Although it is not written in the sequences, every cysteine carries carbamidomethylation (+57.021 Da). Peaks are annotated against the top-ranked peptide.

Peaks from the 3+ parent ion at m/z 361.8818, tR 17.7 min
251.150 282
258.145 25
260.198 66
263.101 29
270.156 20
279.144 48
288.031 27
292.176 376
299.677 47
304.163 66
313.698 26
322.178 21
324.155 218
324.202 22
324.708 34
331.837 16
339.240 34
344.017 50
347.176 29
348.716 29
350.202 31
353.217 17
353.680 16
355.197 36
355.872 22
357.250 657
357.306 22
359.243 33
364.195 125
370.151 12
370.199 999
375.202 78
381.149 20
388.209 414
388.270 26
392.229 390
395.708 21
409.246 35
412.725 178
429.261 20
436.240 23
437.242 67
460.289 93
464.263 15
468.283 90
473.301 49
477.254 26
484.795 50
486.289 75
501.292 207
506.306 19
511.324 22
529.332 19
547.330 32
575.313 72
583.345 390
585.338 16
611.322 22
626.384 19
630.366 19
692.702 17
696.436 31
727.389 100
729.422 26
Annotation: 260.198 (y2 +IK); 357.250 (y3 +P); 486.289 (y4 +E); 583.345 (y5 +P); 292.176 (y5++); 696.436 (y6 +L); 348.716 (y6++); 251.150 (b2 +HI); 388.209 (b3 +H); 501.292 (b4 +L); 299.677 (b5++ +P); 727.389 (b6 +E); 364.195 (b6++); 412.725 (b7++ +P); 339.240 (y3-H2O); 468.283 (y4-H2O); 370.199 (b3-H2O); 355.197 (b6-H2O++); 473.301 (a4); 324.155 (int PEP); 437.242 (int LPEP)
Candidates:
#1 HIHLPEPIK (near certain)
Precursor error: -0.1 ppm
Share of listed intensity explained: 73%
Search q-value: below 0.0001
Observed mass: 1082.624 Da
Stretches of unproven order: H1-I2, I8-K9

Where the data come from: The sample derives from Myxococcus xanthus DK 1622. Sample conditions: strain: DK1622 background; material: cells. Proteins were proteolysed with trypsin. Precursors were fragmented using HCD; instrument: Orbitrap Exploris 480.